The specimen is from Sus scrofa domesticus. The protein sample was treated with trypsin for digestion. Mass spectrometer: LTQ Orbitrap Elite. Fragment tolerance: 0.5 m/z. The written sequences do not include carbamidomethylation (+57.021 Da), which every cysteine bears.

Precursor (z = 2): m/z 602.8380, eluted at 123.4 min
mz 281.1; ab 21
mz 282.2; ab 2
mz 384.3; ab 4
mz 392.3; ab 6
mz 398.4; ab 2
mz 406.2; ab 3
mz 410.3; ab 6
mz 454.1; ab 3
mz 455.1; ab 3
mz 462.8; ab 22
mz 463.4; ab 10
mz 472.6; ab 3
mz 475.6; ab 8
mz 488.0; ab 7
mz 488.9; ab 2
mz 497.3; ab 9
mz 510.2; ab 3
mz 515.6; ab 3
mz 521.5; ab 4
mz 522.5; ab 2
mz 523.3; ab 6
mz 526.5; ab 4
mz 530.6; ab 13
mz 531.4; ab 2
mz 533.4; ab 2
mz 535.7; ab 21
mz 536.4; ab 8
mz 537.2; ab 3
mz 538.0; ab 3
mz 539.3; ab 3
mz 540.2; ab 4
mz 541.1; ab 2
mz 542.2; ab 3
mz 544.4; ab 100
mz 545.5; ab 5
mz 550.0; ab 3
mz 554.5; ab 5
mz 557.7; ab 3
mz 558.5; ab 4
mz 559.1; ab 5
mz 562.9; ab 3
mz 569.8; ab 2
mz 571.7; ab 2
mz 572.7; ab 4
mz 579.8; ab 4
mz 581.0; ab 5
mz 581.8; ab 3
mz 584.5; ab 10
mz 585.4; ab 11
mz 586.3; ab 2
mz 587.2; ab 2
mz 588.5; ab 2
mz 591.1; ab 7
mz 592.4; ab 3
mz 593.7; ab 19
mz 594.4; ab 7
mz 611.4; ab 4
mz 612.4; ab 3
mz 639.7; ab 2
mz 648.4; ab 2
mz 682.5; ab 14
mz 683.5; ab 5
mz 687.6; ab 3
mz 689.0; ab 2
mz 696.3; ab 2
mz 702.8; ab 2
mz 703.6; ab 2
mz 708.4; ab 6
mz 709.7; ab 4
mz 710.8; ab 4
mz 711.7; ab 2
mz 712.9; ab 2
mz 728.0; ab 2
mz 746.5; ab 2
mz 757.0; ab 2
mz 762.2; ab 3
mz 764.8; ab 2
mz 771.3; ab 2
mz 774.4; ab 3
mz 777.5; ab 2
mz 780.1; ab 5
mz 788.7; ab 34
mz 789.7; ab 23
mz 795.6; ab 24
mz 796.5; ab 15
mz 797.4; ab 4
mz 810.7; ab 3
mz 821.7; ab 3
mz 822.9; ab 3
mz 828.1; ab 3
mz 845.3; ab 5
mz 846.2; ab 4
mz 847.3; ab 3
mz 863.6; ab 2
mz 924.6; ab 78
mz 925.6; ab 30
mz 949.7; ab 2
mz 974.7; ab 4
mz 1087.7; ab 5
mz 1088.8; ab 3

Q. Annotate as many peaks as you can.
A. 281.1 y2 +YV; 410.3 y3 +E; 523.3 y4 +L; 708.4 y7 +GGA; 384.3 b3 +RIN; 497.3 b4 +I; 611.4 b6 +GG; 682.5 b7 +A; 795.6 b8 +L; 924.6 b9 +E; 462.8 b9++; 1087.7 b10 +Y; 544.4 b10++; 536.4 b5-H2O; 777.5 b8-H2O; 593.7 precursor-H2O++; 683.5 b7 isotope; 796.5 b8 isotope; 925.6 b9 isotope; 1088.8 b10 isotope

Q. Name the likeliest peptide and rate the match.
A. RINIGGALEYV (99%)

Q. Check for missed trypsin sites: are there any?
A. Missed cleavage count: 1; located after R1.

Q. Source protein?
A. Collagen alpha-3(VI) chain (COL6A3, A0A8D0XST9), residues 1308 to 1318; the same sequence is also encoded elsewhere (other genes: 97).

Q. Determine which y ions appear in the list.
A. y2, y3, y4 and y7.

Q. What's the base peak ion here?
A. That peak, m/z 544.4, is b10++: the first 10 residues (RINIGGALEY), charge 2+.